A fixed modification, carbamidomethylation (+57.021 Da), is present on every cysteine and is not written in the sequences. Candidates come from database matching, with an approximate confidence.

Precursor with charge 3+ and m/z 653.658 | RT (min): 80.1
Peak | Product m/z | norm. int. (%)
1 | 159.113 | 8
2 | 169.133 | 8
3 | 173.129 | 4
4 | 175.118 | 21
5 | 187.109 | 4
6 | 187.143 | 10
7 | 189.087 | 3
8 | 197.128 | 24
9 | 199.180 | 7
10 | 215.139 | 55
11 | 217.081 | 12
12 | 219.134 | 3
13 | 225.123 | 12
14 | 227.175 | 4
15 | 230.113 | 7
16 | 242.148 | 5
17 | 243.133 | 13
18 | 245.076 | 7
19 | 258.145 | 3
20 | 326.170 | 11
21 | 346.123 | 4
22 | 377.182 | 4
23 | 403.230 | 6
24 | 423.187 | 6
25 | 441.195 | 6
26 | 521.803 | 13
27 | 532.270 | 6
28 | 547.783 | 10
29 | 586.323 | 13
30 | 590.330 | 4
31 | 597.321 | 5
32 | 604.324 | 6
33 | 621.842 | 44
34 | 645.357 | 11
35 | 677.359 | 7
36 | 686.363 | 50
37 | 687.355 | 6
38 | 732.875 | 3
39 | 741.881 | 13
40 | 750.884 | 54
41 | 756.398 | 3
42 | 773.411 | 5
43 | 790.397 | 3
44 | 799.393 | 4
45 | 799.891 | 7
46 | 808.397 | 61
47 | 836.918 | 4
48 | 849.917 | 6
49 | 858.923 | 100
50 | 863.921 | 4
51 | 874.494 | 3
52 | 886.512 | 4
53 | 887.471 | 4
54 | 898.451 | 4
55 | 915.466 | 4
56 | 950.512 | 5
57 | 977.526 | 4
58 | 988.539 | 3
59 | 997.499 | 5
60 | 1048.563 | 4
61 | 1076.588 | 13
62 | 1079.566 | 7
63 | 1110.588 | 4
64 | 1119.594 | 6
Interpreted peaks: 175.118: y1+ +R, 403.230: y3+ +ID, 532.270: y4+ +E, 645.357: y5+ +L, 773.411: y6+ +Q, 521.803: y8++ +RL, 586.323: y9++ +E, 621.842: y10++ +A, 686.363: y11++ +E, 750.884: y12++ +E, 808.397: y13++ +D, 858.923: y14++ +T, 915.466: y15++ +L, 243.133: b2+ +EL, 677.359: y11-H2O++, 741.881: y12-H2O++, 799.393: y13-H2O++, 799.891: y13-NH3++, 849.917: y14-H2O++, 225.123: b2-H2O+, 326.170: b3-H2O+, 441.195: b4-H2O+, 215.139: a2+, 189.087: int TD-CO, 217.081: int TD, 242.148: int LQ, 245.076: int DE, 346.123: int TDE
Ranking:
- ELTDEEAERLQLEIDR [0.99]
Molecular formula: C81H135N23O33; Matched intensity: 73%; Backbone bonds with an ion: 13 of 15; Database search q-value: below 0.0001; Neutral mass: 1957.952 Da; Residues the ladder does not order: R9-L10, I14-D15

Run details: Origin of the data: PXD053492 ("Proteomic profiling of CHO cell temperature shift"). The sample was obtained from Cricetulus griseus. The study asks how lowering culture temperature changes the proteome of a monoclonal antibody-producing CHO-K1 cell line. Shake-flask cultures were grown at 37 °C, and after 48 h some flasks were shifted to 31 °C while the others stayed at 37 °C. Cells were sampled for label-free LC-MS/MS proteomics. Recorded for this sample: strain: CHO-K1 (monoclonal antibody producing); material: cells; medium: SFM-II; treatment: temperature shift to 31 °C. Protease: trypsin. The instrument in this experiment was Orbitrap Eclipse; ions were fragmented by HCD.